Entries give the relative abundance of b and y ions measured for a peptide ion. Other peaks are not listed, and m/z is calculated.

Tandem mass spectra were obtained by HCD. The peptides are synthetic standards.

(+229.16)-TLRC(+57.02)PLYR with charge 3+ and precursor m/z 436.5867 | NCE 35
175.119 73 y1
274.663 12 y4^2+
300.705 50 b3^2+
331.218 41 b1
338.182 26 y2
354.679 3 y5^2+
380.720 36 b4^2+
429.247 15 b5^2+
432.729 2 y6^2+
444.302 34 b2
451.266 27 y3
485.789 25 b6^2+
489.271 9 y7^2+
548.319 100 y4
567.321 11 b7^2+
600.403 8 b3
708.350 35 y5

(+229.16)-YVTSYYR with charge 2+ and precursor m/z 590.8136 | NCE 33
175.119 100 y1
338.182 9 y2
393.234 45 b1
492.302 27 b2
501.246 5 y3
588.278 8 y4
593.350 22 b3
680.382 59 b4
689.325 21 y5
788.394 32 y6
843.445 56 b5
1006.508 20 b6

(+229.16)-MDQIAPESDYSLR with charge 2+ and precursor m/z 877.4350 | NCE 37
175.119 57 y1
288.203 7 y2
361.211 19 b1
375.235 6 y3
476.238 88 b2
538.298 100 y4
604.296 81 b3
653.325 4 y5
717.380 55 b4
740.357 21 y6
788.417 66 b5
869.400 5 y7
966.453 37 y8
1014.513 7 b7
1037.490 30 y9
1101.545 3 b8
1150.574 14 y10
1216.572 21 b9
1278.632 31 y11
1379.635 3 b10
1393.659 13 y12
1466.667 2 b11
1579.751 6 b12

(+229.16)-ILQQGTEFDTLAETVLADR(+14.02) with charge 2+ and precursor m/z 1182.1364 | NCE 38
189.135 85 y1
304.162 7 y2
343.254 100 b1
375.199 8 y3
456.338 57 b2
488.283 13 y4
584.397 51 b3
688.399 23 y6
712.456 27 b4
769.477 13 b5
817.441 8 y7
870.525 14 b6
888.479 10 y8
999.567 25 b7
1001.563 8 y9
1102.610 52 y10
1217.637 11 y11
1261.663 18 b9
1362.710 12 b10
1364.706 17 y12
1475.794 8 b11
1493.748 9 y13
1594.796 11 y14
1651.817 22 y15
1779.876 8 y16

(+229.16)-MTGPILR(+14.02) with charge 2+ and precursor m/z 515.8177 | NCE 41
189.135 100 y1
285.192 3 y5^2+
302.219 5 y2
361.211 24 b1
462.258 16 b2
512.355 5 y4
519.280 96 b3
569.377 14 y5
616.333 14 b4
670.425 19 y6
729.417 47 b5
842.501 8 b6

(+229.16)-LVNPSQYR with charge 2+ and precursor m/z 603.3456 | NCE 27
175.119 76 y1
338.182 10 y2
343.254 100 b1
442.323 42 b2
553.273 3 y4
556.366 75 b3
650.326 32 y5
653.418 3 b4
740.450 15 b5
764.369 26 y6
863.437 35 y7
868.509 25 b6
1031.572 11 b7

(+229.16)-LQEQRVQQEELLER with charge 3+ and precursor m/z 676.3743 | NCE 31
175.119 80 y1
304.162 6 y2
343.254 17 b1
417.246 6 y3
442.761 19 b5^2+
471.313 15 b2
492.295 3 b6^2+
530.330 21 y4
556.325 7 b7^2+
600.355 64 b3
620.354 7 b8^2+
650.354 3 y10^2+
659.372 14 y5
684.875 17 b9^2+
714.384 100 y11^2+
728.414 6 b4
749.397 52 b10^2+
778.905 4 y12^2+
788.415 9 y6
805.939 40 b11^2+
842.934 17 y13^2+
862.481 29 b12^2+
916.473 9 y7
927.002 53 b13^2+
1044.532 9 y8
1143.600 8 y9

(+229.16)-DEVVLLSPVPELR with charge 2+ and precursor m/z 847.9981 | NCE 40
175.119 53 y1
288.203 82 y2
345.197 55 b1
417.246 2 y3
474.240 100 b2
514.298 25 y4
573.308 77 b3
613.367 2 y5
672.377 81 b4
710.420 19 y6
785.461 58 b5
797.452 23 y7
898.545 21 b6
910.536 20 y8
985.577 16 b7
1023.620 20 y9
1122.688 17 y10
1181.698 4 b9
1221.757 9 y11
1350.799 10 y12

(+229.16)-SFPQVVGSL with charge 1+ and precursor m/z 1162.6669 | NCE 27
317.202 10 b1
464.271 63 b2
474.292 2 y5
561.323 2 b3
689.382 33 b4
699.404 42 y7
788.450 85 b5
846.472 15 y8
887.519 100 b6
944.540 24 b7
1031.572 27 b8

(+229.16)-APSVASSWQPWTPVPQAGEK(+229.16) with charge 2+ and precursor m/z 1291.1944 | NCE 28
301.207 22 b1
376.276 15 y1
562.340 16 y3
584.361 10 b4
633.377 9 y4
655.398 14 b5
742.430 12 b6
829.462 12 b7
858.488 100 y6
1015.541 22 b8
1054.609 76 y8
1141.094 20 y19^2+
1143.600 98 b9
1155.657 23 y9
1341.736 7 y10
1426.732 13 b11
1438.789 83 y11
1527.779 25 b12
1723.901 17 b14

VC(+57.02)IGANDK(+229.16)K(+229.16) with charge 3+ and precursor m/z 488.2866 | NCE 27
260.106 29 b2
367.270 7 y2^2+
373.190 3 b3
376.276 3 y1
424.784 3 y3^2+
481.805 11 y4^2+
517.324 10 y5^2+
545.835 97 y6^2+
602.377 100 y7^2+
682.392 12 y8^2+